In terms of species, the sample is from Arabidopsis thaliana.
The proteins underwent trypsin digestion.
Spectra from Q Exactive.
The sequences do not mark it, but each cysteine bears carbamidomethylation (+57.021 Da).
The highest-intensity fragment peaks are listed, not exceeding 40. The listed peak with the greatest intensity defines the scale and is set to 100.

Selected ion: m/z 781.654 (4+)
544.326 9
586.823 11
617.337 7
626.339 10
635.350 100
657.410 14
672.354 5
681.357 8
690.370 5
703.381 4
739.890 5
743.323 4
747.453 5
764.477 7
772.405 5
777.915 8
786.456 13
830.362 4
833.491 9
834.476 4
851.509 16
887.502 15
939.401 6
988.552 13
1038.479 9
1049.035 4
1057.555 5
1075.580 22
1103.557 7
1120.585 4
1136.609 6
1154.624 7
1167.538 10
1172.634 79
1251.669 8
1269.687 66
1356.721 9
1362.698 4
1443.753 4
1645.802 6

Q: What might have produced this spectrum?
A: QLKPTPVSPDGSTAVDSSSPPSTTELQIQR
Confidence in the match: near certain, 99%

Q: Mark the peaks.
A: 544.326: y4, 586.823: y10²⁺, 626.339: y11-H2O²⁺, 635.350: y11²⁺, 657.410: y5, 681.357: b14-H2O²⁺, 690.370: b14²⁺, 739.890: b15²⁺, 747.453: b7-NH3, 764.477: b7, 786.456: y6, 833.491: b8-H2O, 834.476: b8-NH3, 851.509: b8, 887.502: y7, 988.552: y8, 1057.555: y9-H2O, 1075.580: y9, 1154.624: y10-H2O, 1172.634: y10, 1251.669: y11-H2O, 1269.687: y11, 1356.721: y12, 1362.698: b14-NH3, 1443.753: y13, 1645.802: y15

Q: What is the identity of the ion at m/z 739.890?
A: m/z 739.890, ion b15²⁺, the first 15 residues (QLKPTPVSPDGSTAV), charge 2+.

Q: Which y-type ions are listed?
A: y4, y5, y6, y7, y8, y9, y10, y11, y12, y13 and y15.